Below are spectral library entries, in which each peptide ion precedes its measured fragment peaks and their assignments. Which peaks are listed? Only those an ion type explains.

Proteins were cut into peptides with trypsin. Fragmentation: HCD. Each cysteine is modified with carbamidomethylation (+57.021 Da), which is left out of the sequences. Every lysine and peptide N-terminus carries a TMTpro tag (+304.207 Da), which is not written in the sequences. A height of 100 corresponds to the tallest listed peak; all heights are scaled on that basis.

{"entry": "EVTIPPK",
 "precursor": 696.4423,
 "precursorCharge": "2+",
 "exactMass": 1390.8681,
 "masses": [305.215,406.262,434.257,451.320,505.331,533.326,548.373,606.379,616.363,627.416,634.374,645.426,719.462,729.447,747.457,758.510,844.510,859.557,958.627],
 "heights": [5,4,23,31,4,15,22,3,13,3,44,100,10,14,31,4,1,1,1],
 "ann": ["tag ion","a1+","b1+","y1+","a2+","b2+","y2+","a3+","b3-H2O+","y3-H2O+","b3+","y3+","a4+","b4-H2O+","b4+","y4+","b5+","y5+","y6+"]}
Reliability: 99%